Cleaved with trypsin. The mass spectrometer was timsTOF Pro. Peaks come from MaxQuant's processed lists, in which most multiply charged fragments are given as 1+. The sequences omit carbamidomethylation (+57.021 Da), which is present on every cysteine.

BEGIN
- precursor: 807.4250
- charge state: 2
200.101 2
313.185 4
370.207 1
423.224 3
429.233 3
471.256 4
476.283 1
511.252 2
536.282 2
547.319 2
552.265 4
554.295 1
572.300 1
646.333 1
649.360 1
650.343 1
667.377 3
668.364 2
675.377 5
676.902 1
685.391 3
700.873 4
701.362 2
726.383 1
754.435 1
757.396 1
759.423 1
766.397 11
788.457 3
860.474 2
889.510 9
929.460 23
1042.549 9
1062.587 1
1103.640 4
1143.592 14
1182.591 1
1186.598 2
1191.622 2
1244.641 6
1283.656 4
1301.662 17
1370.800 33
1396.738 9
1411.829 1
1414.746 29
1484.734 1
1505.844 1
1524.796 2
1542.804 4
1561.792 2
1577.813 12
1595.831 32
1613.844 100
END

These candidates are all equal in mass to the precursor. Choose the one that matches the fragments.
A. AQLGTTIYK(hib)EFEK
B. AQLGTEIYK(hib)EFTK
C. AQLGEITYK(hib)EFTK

A. Matched b and y fragment ions: 18 for A, 10 for B and 7 for C.

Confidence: very likely, 90%
Fragment assignments: 423.224 is y3 | 552.265 is y4 | 766.397 is y5 | 929.460 is y6 | 1042.549 is y7 | 1143.592 is y8 | 1244.641 is y9 | 1301.662 is y10 | 1414.746 is y11 | 1542.804 is y12 | 200.101 is b2 | 313.185 is b3 | 370.207 is b4 | 471.256 is b5 | 572.300 is b6 | 685.391 is b7 | 1062.587 is b9 | 1191.622 is b10 | 1283.656 is y10-H2O | 1396.738 is y11-H2O | 1524.796 is y12-H2O | 554.295 is b6-H2O | 667.377 is b7-H2O | 668.364 is b7-NH3 | 1613.844 is prec